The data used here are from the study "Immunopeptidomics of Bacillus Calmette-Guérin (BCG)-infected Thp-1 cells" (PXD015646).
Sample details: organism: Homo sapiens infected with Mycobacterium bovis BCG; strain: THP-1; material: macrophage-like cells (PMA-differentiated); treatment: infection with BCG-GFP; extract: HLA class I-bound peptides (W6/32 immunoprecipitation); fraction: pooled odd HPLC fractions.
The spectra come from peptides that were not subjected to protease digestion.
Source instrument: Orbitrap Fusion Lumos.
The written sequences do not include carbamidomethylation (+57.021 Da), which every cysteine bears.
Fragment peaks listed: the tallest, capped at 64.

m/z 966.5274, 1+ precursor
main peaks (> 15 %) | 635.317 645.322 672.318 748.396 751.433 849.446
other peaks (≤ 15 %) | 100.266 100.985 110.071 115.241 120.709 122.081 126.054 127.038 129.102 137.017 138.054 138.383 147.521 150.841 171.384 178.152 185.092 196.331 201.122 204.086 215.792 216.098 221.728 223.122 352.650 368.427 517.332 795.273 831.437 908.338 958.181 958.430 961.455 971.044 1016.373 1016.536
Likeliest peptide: SQFSGKITV, probable; alternatively SLRYDLTV, unlikely
Modified residues: none; Precursor error: +2.0 ppm; Share of listed intensity explained: 37%; Bonds covered: 5 of 8; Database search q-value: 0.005; Stretches of unproven order: S1-Q2, F3-S4, G5-K6
Marked peaks (first sequence):
ion	m/z
y2-H2O	201.122
b2	216.098
y5	517.332
b6	635.317
b7	748.396
y7	751.433
b8-H2O	831.437
b8	849.446